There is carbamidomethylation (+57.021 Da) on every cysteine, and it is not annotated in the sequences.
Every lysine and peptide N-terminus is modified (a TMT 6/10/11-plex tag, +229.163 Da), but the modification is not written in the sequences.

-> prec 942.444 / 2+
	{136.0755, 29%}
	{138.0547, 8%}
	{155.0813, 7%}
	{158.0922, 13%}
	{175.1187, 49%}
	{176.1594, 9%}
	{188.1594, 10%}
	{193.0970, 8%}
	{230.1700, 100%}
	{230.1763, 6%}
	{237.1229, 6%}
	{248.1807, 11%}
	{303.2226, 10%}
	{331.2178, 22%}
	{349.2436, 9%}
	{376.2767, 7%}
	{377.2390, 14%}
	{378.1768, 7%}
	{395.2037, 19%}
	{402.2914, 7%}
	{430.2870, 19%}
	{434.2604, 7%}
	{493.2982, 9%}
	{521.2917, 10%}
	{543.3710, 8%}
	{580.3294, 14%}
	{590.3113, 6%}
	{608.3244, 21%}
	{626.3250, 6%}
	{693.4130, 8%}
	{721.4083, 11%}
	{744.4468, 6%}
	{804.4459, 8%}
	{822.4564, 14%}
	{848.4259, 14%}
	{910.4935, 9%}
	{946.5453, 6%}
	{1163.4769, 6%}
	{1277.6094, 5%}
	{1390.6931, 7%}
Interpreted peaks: 175.1187 [y1] | 395.2037 [y3] | 1163.4769 [y9] | 377.2390 [b1] | 434.2604 [b2] | 521.2917 [b3] | 608.3244 [b4] | 721.4083 [b5] | 822.4564 [b6] | 158.0922 [y1-NH3] | 378.1768 [y3-NH3] | 590.3113 [b4-H2O] | 804.4459 [b6-H2O] | 349.2436 [a1] | 493.2982 [a3] | 580.3294 [a4] | 693.4130 [a5] | 136.0755 [Imm-Y] | 230.1700 [whole tag]
Suggested sequence: FGSSITYTCNEGYR
Match confidence: firm
Could also be: none
Formula: C79[13C]4H123N20[15N]O27S
Calculated mass: 1882.8723 Da
Matched intensity: 65%
Bonds covered: 8 of 13
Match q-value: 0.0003
Residues the ladder does not order: Y7-E11, G12-Y13

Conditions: The sample originates from Rattus norvegicus. Sample conditions: material: whole brain. Proteolysis was carried out with trypsin. The spectra come from Orbitrap Fusion, and fragmentation was by HCD.